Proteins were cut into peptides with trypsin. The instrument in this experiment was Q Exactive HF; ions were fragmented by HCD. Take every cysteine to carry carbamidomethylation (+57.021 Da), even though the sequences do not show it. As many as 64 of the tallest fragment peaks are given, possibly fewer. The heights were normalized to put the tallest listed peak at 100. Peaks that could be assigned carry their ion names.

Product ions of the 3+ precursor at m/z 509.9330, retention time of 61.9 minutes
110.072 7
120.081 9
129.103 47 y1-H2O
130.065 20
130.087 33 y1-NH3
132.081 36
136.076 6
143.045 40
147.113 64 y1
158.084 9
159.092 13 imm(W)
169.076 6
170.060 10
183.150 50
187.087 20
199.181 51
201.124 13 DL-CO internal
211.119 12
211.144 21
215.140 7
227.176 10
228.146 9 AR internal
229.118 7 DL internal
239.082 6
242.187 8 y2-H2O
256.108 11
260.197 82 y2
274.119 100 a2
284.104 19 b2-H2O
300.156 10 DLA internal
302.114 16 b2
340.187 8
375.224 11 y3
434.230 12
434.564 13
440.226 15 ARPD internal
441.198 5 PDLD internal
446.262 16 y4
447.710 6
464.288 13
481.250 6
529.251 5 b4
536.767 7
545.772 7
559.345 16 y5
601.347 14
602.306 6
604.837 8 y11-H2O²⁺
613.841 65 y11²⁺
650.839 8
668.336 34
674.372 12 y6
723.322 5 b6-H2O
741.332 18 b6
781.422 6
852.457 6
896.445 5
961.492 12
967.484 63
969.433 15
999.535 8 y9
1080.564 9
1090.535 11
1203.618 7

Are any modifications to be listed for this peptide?
No, nothing to report.

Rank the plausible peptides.
DWARPDLDLADLK
Confidence: very strong
Likely interfering peptide: LLPLESCIHGFLK (3+), giving b2 227.176, y4 464.288, y5 601.347, y8 961.492, y9 1090.535, y10 1203.618